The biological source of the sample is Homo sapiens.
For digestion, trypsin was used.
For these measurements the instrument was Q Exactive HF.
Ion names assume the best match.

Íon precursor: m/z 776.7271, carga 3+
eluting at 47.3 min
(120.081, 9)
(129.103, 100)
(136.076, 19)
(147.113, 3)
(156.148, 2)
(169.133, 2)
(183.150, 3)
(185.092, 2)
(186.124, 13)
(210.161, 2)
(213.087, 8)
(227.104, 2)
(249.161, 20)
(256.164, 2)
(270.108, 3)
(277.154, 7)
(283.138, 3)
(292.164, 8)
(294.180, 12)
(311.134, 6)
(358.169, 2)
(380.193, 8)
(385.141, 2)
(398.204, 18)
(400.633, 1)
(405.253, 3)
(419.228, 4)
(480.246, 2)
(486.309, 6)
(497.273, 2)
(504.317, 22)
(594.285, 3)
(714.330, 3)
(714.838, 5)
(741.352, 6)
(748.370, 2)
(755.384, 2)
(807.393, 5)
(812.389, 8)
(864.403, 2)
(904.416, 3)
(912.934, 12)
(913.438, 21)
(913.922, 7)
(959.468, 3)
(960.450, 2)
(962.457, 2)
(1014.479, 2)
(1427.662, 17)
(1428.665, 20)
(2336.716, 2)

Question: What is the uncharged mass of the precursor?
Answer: Computed: 2327.159 Da. Method: (m/z − 1.00728) × 3.

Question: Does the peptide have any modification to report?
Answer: Modifications to report: none.

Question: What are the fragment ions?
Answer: 120.081 immonium F | 129.103 y1-18 | 136.076 immonium Y | 147.113 y1 | 249.161 a2 | 270.108 internal PDG | 277.154 b2 | 294.180 y2 | 398.204 internal PDGK | 405.253 b3 | 480.246 y4 | 486.309 b4-18 | 504.317 b4 | 594.285 y5 | 714.330 y12^2+ | 741.352 y6 | 812.389 y7 | 864.403 y15^2+ | 904.416 y16-17^2+ | 912.934 y16^2+ | 913.438 y16^2+ 13C | 959.468 y8 | 962.457 y17^2+ | 1427.662 y12 | 1428.665 y12 13C

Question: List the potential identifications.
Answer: LYKVPDGKPENQFAFNGEFK (firm)

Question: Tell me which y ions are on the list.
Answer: y1, y2, y4, y5, y6, y7, y8, y12, y15, y16 and y17.

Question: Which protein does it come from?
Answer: Inorganic pyrophosphatase 2, mitochondrial (PPA2, Q9H2U2), residues 240 to 259.

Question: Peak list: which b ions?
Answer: b2, b3 and b4.

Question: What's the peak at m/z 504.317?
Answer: That peak, m/z 504.317, is b4: the first 4 residues (LYKV), charge 1+.